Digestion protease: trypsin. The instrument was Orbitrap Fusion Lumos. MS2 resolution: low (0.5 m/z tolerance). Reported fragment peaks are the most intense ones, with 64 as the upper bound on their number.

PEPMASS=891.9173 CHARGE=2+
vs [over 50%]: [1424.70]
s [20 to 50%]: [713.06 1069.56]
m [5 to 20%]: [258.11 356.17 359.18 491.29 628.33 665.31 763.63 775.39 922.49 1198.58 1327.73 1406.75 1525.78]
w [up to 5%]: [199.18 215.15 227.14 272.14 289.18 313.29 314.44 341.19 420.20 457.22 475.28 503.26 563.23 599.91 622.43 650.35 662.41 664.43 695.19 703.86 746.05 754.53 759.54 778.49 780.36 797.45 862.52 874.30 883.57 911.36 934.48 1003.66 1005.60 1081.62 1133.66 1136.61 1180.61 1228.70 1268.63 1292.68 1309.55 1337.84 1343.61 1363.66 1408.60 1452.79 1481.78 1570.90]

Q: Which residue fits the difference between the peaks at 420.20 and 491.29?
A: The match is alanine (A): gap 71.09, residue mass 71.04.

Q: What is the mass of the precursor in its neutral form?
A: A neutral mass of 1781.820 Da follows from (m/z − 1.00728) × 2.

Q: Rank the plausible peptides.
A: SGLTPEEFFFHAMGGR
Estimated confidence: near certain

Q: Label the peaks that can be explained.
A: 289.18 y3; 420.20 y4; 491.29 y5; 628.33 y6; 775.39 y7; 922.49 y8; 1069.56 y9; 1198.58 y10; 599.91 y10++; 1327.73 y11; 664.43 y11++; 1424.70 y12; 713.06 y12++; 1525.78 y13; 763.63 y13++; 258.11 b3; 359.18 b4; 1363.66 b12; 272.14 y3-NH3; 1180.61 y10-H2O; 1406.75 y12-H2O; 703.86 y12-H2O++; 341.19 b4-H2O

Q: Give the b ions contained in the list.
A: b3, b4 and b12.

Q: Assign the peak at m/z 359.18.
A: m/z 359.18: b4, the first 4 residues (SGLT), charge 1+.

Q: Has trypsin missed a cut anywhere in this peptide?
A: No, none.